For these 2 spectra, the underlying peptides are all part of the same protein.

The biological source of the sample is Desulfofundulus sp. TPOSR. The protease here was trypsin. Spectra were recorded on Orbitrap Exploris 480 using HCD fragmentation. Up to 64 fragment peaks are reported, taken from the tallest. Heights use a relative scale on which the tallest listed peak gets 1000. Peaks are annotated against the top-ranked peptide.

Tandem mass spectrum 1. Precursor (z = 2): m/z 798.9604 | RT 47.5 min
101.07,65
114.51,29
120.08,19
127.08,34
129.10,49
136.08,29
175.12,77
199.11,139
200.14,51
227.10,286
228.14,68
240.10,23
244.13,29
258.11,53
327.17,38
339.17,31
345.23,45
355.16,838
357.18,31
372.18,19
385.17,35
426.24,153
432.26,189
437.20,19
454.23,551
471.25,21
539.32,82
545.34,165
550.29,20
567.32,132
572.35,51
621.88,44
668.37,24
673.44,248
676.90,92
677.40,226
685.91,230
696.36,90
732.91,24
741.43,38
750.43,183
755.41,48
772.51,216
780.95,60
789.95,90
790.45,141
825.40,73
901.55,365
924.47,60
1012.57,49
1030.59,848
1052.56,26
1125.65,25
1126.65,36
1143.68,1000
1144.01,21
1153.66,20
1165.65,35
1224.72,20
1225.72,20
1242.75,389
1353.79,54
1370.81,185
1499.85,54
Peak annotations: 101.07 [immonium Q] | 175.12 [y1+] | 199.11 [a2+] | 200.14 [internal QV-CO] | 227.10 [b2+] | 228.14 [internal QV] | 240.10 [internal EQ-H2O] | 258.11 [internal EQ] | 327.17 [a3+] | 339.17 [internal EQV-H2O] | 345.23 [y3+] | 355.16 [b3+] | 357.18 [internal EQV] | 426.24 [a4+] | 432.26 [y4+] | 437.20 [b4-NH3+] | 454.23 [b4+] | 471.25 [internal VIEE] | 539.32 [a5+] | 545.34 [y5+] | 550.29 [b5-NH3+] | 567.32 [b5+] | 572.35 [y10++] | 621.88 [y11++] | 668.37 [a6+] | 673.44 [y6+] | 676.90 [y12-H2O++] | 677.40 [y12-NH3++] | 685.91 [y12++] | 696.36 [b6+] | 741.43 [y13-H2O++] | 750.43 [y13++] | 772.51 [y7+] | 789.95 [precursor-H2O++] | 790.45 [precursor-NH3++] | 825.40 [b7+] | 901.55 [y8+] | 924.47 [b8+] | 1030.59 [y9+] | 1052.56 [b9+] | 1126.65 [y10-NH3+] | 1143.68 [y10+] | 1165.65 [b10+] | 1225.72 [y11-NH3+] | 1242.75 [y11+] | 1370.81 [y12+] | 1499.85 [y13+]
Call: PEQVIEEVKISGLR
Confidence: 90%

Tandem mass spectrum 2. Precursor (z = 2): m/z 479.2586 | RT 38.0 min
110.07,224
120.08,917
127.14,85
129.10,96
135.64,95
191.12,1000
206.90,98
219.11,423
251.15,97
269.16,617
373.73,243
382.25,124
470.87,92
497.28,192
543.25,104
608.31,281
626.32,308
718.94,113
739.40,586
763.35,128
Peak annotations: 110.07 [immonium H] | 120.08 [immonium F] | 191.12 [a2+] | 219.11 [b2+] | 251.15 [y2-H2O+] | 269.16 [y2+] | 382.25 [y3+] | 497.28 [y4+] | 608.31 [y5-H2O+] | 626.32 [y5+] | 739.40 [y6+]
Call: AFLEDIHL
Confidence: 99%

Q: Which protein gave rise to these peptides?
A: NADH-quinone oxidoreductase subunit F (SAMN02745219_03254, A0A1M6LVU7, Desulfofundulus thermosubterraneus).

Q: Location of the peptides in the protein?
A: AFLEDIHL (45-52), PEQVIEEVKISGLR (205-218).

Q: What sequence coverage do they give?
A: Sequence coverage is 3% (22 of 650 residues).